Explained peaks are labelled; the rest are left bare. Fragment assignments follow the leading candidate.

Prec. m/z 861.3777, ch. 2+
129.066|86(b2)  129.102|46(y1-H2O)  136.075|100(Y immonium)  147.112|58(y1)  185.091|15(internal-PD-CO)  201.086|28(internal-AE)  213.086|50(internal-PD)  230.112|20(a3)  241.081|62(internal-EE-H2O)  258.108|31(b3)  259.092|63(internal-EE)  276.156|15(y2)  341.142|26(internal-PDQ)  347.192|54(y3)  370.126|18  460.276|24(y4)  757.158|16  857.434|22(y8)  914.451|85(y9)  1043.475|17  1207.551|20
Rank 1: GAEEEYEGGPDQLAEK 0.99
Elemental formula: C72H108N18O31
Monoisotopic mass: 1720.7428 Da
Cleavages seen: 8 of 15
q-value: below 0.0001
Observed mass: 1720.741 Da
Order not shown by the fragments: G1-A2, E4-E7, G9-Q12

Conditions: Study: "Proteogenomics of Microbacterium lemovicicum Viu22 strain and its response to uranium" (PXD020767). The sample is from Microbacterium sp. LEw-1055. The sample: strain: Viu22. For digestion, trypsin was used. Instrument of acquisition: Q Exactive HF.